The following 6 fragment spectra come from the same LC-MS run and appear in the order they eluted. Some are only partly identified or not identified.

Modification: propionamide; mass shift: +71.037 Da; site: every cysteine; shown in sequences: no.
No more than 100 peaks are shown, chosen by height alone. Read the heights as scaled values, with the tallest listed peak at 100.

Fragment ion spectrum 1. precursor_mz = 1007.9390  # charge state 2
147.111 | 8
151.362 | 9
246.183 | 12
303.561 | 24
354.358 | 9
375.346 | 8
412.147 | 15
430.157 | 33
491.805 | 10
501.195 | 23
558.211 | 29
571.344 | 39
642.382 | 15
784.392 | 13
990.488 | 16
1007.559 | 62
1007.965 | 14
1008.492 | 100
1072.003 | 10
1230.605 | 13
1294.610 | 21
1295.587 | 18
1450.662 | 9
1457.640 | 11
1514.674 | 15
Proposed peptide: (fo)-TANDAGYFDNEM(ox)APVEVK (very weak)
Fragment annotation:
- 147.11: y(1)
- 246.18: y(2)
- 571.34: y(5)
- 642.38: y(6)
- 1294.61: y(11)
- 1457.64: y(12)
- 1514.67: y(13)
- 430.16: b(4)
- 501.20: b(5)
- 558.21: b(6)
- 1230.61: y(11)-CH4SO
- 412.15: b(4)-H2O

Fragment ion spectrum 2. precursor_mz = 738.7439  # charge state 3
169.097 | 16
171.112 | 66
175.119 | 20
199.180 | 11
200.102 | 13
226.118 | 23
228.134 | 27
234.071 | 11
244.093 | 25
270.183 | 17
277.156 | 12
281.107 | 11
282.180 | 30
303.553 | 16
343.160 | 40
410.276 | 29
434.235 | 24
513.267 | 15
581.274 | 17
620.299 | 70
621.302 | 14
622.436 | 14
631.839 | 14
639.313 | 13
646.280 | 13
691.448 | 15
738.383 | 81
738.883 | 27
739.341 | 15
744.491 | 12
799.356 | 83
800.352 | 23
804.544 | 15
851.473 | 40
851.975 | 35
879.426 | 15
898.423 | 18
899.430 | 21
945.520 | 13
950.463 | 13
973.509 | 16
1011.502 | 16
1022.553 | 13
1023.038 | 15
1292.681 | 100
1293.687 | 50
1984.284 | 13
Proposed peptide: not identified

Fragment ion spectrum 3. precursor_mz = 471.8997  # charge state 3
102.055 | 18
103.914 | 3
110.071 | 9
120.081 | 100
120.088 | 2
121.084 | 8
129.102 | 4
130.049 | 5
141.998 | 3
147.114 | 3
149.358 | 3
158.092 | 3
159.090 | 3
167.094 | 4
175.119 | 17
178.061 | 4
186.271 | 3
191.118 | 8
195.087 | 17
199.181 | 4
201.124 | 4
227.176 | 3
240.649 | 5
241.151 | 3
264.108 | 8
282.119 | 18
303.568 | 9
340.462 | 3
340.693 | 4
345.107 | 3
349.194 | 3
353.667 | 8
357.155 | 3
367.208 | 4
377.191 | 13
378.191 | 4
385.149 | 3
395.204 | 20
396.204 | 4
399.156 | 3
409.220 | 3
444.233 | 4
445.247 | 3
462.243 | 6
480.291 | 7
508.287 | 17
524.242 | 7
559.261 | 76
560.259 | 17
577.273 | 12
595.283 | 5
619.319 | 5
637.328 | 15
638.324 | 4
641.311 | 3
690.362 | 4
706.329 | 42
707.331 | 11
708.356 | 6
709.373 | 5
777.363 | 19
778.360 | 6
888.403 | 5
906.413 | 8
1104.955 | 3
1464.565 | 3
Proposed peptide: GHSLIEAFD(-h2o)TWR (moderate) or GHSLIEAFDT(-h2o)WR (very weak)
Source protein: Dihydropyrimidinase (DPYS, E1BFN6)
Fragment annotation for the leading candidate:
- 175.12: y(1)
- 462.24: y(3)
- 559.26: y(4)
- 706.33: y(5)
- 353.67: y(5)²⁺
- 777.36: y(6)
- 906.41: y(7)
- 195.09: b(2)
- 282.12: b(3)
- 395.20: b(4)
- 508.29: b(5)
- 637.33: b(6)
- 158.09: y(1)-NH3
- 444.23: y(3)-H2O
- 888.40: y(7)-H2O
- 264.11: b(3)-H2O
- 377.19: b(4)-H2O
- 619.32: b(6)-H2O
- 690.36: b(7)-H2O
- 167.09: a(2)
- 367.21: a(4)
- 480.29: a(5)
- 199.18: internal LI-CO
- 201.12: internal SL
- 227.18: internal LI
- 385.15: internal D(-h2o)TW
- 102.06: imm E
- 110.07: imm H
- 120.08: imm F
- 159.09: imm W
- 121.08: imm F+i
- 378.19: b(4)-H2O+i
- 396.20: b(4)+i
- 560.26: y(4)+i
- 707.33: y(5)+i
- 778.36: y(6)+i

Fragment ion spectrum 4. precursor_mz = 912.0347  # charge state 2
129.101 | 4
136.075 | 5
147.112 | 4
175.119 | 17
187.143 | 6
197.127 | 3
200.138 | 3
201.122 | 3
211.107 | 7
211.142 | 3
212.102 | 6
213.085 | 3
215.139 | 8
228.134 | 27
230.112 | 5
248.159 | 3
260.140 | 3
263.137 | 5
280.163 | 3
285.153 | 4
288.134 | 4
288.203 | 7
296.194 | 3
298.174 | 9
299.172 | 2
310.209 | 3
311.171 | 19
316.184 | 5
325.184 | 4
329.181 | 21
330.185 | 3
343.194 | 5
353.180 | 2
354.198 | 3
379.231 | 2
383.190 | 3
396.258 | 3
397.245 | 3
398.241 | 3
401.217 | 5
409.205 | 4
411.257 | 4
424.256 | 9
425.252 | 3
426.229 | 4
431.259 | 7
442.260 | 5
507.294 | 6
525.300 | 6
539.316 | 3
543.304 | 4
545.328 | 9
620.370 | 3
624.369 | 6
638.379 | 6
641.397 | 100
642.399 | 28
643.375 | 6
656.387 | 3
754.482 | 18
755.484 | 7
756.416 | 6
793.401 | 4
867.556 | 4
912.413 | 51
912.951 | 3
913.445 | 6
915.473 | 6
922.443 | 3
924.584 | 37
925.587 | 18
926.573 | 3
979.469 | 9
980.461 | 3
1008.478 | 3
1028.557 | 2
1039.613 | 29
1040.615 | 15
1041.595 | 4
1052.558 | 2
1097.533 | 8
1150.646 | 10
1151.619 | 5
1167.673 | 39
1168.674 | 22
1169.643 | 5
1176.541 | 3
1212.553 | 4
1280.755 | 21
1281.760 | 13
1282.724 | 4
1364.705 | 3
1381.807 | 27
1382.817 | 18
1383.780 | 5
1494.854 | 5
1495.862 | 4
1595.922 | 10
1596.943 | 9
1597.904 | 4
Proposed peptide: VQTLTLQDGLIPLE(me)IR (strong)
Formula: C82H143N21O25 | Bond coverage: 13 of 15 | Source protein: Methanethiol oxidase (SELENBP1, Q2KJ32)
Fragment annotation:
- 175.12: y(1)
- 288.20: y(2)
- 431.26: y(3)
- 641.40: y(5)
- 754.48: y(6)
- 867.56: y(7)
- 924.58: y(8)
- 1039.61: y(9)
- 1167.67: y(10)
- 1280.76: y(11)
- 1381.81: y(12)
- 1595.92: y(14)
- 228.13: b(2)
- 329.18: b(3)
- 442.26: b(4)
- 543.30: b(5)
- 656.39: b(6)
- 624.37: y(5)-NH3
- 1150.65: y(10)-NH3
- 211.11: b(2)-NH3
- 311.17: b(3)-H2O
- 424.26: b(4)-H2O
- 525.30: b(5)-H2O
- 638.38: b(6)-H2O
- 1052.56: b(10)-NH3
- 200.14: a(2)
- 187.14: internal TL-CO
- 197.13: internal TL-H2O
- 211.14: internal IP
- 212.10: internal QT-H2O
- 215.14: internal TL
- 230.11: internal QT
- 298.17: internal TLT-H2O
- 316.18: internal TLT
- 325.18: internal QTL-H2O
- 343.19: internal QTL
- 330.19: b(3)+i
- 642.40: y(5)+i
- 755.48: y(6)+i
- 925.59: y(8)+i
- 1040.62: y(9)+i
- 1168.67: y(10)+i
- 1281.76: y(11)+i
- 1382.82: y(12)+i

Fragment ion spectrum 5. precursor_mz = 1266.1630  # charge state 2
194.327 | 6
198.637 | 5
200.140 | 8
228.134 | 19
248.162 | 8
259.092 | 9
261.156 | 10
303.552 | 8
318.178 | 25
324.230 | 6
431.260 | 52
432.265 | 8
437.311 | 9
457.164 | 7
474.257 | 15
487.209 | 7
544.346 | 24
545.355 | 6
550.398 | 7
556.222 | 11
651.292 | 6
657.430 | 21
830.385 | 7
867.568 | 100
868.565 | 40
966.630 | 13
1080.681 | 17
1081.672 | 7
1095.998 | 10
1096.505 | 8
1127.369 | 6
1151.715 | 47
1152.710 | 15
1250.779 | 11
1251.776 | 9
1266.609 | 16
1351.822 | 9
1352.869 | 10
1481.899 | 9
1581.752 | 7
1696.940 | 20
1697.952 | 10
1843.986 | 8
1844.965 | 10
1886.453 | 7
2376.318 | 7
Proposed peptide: EELDSLM(ox)TDETVANVPILILGNK at M+1 (strong)
Formula: C109H184N26O40S | Bond coverage: 15 of 22 | Source protein: Small COPII coat GTPase SAR1B (SAR1B, Q3T0T7)
Fragment annotation:
- 261.16: y(2)
- 318.18: y(3)
- 431.26: y(4)
- 544.35: y(5)
- 657.43: y(6)
- 867.57: y(8)
- 966.63: y(9)
- 1080.68: y(10)
- 1151.72: y(11)
- 1250.78: y(12)
- 1351.82: y(13)
- 1696.94: y(16)
- 1843.99: y(17)
- 259.09: b(2)
- 487.21: b(4)
- 556.22: b(5)-H2O
- 324.23: internal PIL
- 437.31: internal PILI
- 550.40: internal PILIL
- 432.27: y(4)+i
- 545.36: y(5)+i
- 868.57: y(8)+i
- 1152.71: y(11)+i
- 1251.78: y(12)+i
- 1697.95: y(16)+i

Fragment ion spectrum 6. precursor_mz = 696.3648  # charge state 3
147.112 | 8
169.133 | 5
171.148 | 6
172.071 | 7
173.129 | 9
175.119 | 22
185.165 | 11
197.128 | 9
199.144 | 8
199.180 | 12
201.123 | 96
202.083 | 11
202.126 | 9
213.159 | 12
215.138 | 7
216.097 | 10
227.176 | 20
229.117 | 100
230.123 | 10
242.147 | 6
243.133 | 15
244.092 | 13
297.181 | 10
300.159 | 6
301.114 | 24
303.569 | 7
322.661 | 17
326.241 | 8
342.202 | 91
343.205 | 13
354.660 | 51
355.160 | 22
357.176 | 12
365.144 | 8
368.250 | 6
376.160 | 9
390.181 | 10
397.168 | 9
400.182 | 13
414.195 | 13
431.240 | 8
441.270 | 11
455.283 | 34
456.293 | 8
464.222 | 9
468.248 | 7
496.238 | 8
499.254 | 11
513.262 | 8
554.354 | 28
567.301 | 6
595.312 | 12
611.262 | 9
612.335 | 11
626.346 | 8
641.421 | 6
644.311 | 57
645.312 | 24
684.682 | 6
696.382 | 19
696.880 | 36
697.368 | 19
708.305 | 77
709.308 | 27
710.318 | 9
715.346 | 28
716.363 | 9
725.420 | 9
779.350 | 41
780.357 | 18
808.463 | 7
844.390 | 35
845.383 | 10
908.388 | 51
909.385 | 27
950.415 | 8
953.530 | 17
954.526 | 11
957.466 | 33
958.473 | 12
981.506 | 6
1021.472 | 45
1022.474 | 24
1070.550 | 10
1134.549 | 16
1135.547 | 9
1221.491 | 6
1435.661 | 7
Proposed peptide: DILIVVGNEIIEAPM(ox)AW(diox)R (strong)
Formula: C93H151N23O29S | Bond coverage: 12 of 17
Fragment annotation:
- 175.12: y(1)
- 464.22: y(3)
- 611.26: y(4)
- 708.31: y(5)
- 354.66: y(5)²⁺
- 779.35: y(6)
- 390.18: y(6)²⁺
- 908.39: y(7)
- 1021.47: y(8)
- 1134.55: y(9)
- 229.12: b(2)
- 342.20: b(3)
- 455.28: b(4)
- 554.35: b(5)
- 953.53: b(9)
- 376.16: y(2)-NH3
- 644.31: y(5)-CH4SO
- 322.66: y(5)-CH4SO²⁺
- 715.35: y(6)-CH4SO
- 844.39: y(7)-CH4SO
- 201.12: a(2)
- 171.15: internal VV-CO
- 172.07: internal GN
- 185.17: internal IV-CO
- 199.14: internal VV
- 199.18: internal IL-CO
- 213.16: internal IV
- 215.14: internal EI-CO
- 216.10: internal NE-CO
- 227.18: internal IL
- 243.13: internal EI
- 244.09: internal NE
- 301.11: internal GNE
- 326.24: internal LIV
- 357.18: internal NEI
- 400.18: internal VGNE
- 414.20: internal GNEI
- 202.13: a(2)+i
- 230.12: b(2)+i
- 343.21: b(3)+i
- 355.16: y(5)²⁺+i
- 645.31: y(5)-CH4SO+i
- 709.31: y(5)+i
- 780.36: y(6)+i
- 909.39: y(7)+i
- 954.53: b(9)+i
- 1022.47: y(8)+i
- 1135.55: y(9)+i

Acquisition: Biological source: Bos taurus. The protease used was trypsin. Acquired on Q Exactive HF.